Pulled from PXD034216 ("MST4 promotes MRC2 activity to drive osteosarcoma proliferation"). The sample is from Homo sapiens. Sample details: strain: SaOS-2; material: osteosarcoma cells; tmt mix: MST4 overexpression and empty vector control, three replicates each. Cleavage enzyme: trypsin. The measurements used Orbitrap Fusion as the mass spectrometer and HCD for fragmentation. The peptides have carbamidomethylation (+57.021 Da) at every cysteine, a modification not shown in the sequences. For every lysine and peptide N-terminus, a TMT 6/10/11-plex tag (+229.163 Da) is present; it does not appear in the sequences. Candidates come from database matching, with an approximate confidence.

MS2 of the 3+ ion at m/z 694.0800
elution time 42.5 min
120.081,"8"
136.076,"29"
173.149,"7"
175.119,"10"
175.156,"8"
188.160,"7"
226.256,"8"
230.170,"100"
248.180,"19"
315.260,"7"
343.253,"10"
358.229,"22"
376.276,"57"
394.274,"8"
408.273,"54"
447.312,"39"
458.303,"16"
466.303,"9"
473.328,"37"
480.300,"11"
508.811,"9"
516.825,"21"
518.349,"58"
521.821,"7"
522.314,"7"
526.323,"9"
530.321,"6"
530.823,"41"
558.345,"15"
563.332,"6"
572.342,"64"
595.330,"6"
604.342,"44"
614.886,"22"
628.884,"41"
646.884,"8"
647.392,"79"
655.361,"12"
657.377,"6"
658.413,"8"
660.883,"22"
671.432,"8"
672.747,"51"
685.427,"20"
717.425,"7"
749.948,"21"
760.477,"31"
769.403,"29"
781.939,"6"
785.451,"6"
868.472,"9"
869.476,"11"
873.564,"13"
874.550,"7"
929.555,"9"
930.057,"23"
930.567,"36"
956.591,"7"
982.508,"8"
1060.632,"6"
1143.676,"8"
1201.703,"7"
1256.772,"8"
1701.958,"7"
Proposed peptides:
1. LKDGSTM(ox)LIEAAK | confident
Modified residues: oxidation on M7
Elemental formula: C83[13C]12H165N18[15N]3O27S
Calculated monoisotopic mass: 2079.2218 Da
Precursor mass error: -1.7 ppm
Matched intensity: 52%
Fragment matches:
120.081,"8" <?>
136.076,"29" <?>
173.149,"7" <?>
175.119,"10" <?>
175.156,"8" <?>
188.160,"7" <?>
226.256,"8" <?>
230.170,"100" <whole tag>
248.180,"19" <?>
315.260,"7" <a_1>
343.253,"10" <b_1>
358.229,"22" <?>
376.276,"57" <y_1>
394.274,"8" <?>
408.273,"54" <b_3++>
447.312,"39" <y_2>
458.303,"16" <?>
466.303,"9" <?>
473.328,"37" <?>
480.300,"11" <b_5++>
508.811,"9" <?>
516.825,"21" <?>
518.349,"58" <y_3>
521.821,"7" <b_6-H2O++>
522.314,"7" <b_6-NH3++>
526.323,"9" <?>
530.321,"6" <?>
530.823,"41" <b_6++>
558.345,"15" <?>
563.332,"6" <?>
572.342,"64" <?>
595.330,"6" <b_7-H2O++>
604.342,"44" <b_7++>
614.886,"22" <?>
628.884,"41" <?>
646.884,"8" <?>
647.392,"79" <y_4>
655.361,"12" <?>
657.377,"6" <?>
658.413,"8" <?>
660.883,"22" <b_8++>
671.432,"8" <?>
672.747,"51" <precursor-CH4SO+++>
685.427,"20" <?>
717.425,"7" <b_9++>
749.948,"21" <?>
760.477,"31" <y_5>
769.403,"29" <?>
781.939,"6" <b_10++>
785.451,"6" <?>
868.472,"9" <?>
869.476,"11" <?>
873.564,"13" <y_6>
874.550,"7" <?>
929.555,"9" <?>
930.057,"23" <?>
930.567,"36" <?>
956.591,"7" <y_7-CH4SO>
982.508,"8" <?>
1060.632,"6" <b_6>
1143.676,"8" <b_7-CH4SO>
1201.703,"7" <y_10-CH4SO>
1256.772,"8" <?>
1701.958,"7" <?>